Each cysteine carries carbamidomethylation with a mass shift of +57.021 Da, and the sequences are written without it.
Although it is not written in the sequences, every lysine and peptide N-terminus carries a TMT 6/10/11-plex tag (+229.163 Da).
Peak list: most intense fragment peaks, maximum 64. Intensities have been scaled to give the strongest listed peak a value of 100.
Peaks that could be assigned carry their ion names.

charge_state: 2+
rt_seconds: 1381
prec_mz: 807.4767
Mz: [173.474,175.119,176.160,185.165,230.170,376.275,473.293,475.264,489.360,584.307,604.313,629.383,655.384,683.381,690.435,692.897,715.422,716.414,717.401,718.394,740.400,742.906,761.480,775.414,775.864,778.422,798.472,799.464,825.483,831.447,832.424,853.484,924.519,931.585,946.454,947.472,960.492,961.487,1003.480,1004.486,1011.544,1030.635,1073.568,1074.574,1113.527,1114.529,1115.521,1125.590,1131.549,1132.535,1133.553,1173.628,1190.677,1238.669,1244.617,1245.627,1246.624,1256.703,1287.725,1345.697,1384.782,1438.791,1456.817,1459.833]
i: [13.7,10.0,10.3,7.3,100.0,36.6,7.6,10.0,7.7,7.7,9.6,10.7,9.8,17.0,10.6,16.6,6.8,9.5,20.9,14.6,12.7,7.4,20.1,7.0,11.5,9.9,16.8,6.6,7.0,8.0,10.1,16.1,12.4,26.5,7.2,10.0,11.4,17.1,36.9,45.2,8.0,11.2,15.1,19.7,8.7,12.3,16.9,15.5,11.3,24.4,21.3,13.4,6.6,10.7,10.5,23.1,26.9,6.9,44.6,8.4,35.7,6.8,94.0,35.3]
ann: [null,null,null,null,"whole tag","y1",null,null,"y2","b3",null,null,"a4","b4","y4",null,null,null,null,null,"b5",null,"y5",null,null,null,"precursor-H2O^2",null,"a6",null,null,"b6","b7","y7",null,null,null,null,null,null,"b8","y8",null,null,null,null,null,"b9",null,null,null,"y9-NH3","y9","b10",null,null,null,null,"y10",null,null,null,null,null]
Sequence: PPCVGIASNIK
Chance of being right: 0.99
Mods: only the fixed ones
Molecular formula: C66[13C]8H126N16[15N]2O19S
Calculated monoisotopic mass: 1612.9376 Da
Precursor mass error: +0.7 ppm
Intensity explained: 37%
Backbone bonds with an ion: 10 of 10
Residues whose order the peaks leave open: none

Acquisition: Organism(s): Chlamydomonas reinhardtii. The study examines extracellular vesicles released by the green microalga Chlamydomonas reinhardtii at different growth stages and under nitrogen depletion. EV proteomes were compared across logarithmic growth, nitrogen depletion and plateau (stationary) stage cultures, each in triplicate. Sample details: material: extracellular vesicles from culture medium. Proteolytic enzyme: trypsin. Instrument: Orbitrap Fusion (fragmentation by HCD).